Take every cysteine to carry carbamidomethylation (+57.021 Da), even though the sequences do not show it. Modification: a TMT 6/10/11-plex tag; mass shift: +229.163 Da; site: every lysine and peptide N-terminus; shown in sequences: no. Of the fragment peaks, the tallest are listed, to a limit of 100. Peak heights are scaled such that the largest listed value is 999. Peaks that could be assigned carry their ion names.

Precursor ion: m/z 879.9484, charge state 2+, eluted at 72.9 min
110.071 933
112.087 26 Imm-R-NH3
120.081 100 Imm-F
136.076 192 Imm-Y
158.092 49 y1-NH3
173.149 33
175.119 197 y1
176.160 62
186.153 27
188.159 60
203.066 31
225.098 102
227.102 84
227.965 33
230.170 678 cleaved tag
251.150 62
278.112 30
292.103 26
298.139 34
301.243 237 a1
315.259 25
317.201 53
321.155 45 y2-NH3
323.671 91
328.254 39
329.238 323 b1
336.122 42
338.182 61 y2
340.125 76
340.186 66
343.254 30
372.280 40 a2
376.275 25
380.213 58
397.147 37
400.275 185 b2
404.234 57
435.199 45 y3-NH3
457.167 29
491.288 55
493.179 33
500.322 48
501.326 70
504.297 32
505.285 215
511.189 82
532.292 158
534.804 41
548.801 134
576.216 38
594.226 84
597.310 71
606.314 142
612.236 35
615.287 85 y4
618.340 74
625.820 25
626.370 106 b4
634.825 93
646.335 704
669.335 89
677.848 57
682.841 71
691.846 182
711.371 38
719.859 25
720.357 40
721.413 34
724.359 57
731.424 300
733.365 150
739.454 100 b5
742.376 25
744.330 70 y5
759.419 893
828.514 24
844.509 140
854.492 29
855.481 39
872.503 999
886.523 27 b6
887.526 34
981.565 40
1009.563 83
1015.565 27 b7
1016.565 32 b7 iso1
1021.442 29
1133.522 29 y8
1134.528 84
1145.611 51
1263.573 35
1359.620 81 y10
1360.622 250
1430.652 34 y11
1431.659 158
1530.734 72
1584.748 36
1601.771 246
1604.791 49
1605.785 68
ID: VAPELFEEYNYR, probability 99%
PTMs: only the fixed ones
Chemical formula: C79[13C]4H120N17[15N]O24
Explained intensity: 24%
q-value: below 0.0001
Protein match: Protein palisade (psd, Q9VMK3)
Protein positions: 361-372
Observed mass: 1757.882 Da

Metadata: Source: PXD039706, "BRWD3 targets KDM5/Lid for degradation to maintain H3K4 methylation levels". The material is from Drosophila melanogaster. Sample details: material: embryos; time: 18-24 h after egg laying; extract: anti-HA immunoprecipitation; mixed conditions: BRWD3-HA IP and Oregon-R control IP, 3 replicates each. Digestion protease: trypsin. Setup: Orbitrap Fusion, HCD.